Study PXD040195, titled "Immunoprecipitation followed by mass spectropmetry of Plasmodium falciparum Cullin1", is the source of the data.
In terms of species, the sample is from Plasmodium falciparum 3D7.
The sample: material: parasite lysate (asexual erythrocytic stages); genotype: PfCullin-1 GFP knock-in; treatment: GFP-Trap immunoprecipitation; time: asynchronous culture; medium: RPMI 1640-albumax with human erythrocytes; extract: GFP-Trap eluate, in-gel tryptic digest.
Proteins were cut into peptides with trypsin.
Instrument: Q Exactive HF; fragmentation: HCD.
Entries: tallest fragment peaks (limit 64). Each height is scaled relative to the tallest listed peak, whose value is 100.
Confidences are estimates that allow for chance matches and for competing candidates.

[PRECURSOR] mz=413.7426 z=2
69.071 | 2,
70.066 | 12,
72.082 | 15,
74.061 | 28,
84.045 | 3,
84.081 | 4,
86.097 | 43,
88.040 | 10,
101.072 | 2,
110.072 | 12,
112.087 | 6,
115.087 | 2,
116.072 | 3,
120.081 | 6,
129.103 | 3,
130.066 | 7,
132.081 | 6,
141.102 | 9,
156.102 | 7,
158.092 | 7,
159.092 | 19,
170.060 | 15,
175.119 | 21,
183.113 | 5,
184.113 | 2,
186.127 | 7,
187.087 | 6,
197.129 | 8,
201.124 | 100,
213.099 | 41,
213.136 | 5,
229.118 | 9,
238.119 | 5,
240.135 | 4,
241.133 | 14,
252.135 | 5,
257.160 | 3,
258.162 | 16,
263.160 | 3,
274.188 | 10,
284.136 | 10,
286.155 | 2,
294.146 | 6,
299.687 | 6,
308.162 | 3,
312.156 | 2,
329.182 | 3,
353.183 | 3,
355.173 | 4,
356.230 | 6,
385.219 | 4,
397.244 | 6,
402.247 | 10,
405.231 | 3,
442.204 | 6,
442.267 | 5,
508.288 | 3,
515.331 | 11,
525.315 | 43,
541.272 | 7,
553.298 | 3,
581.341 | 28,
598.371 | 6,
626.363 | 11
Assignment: no reliable match
Observed mass: 825.471 Da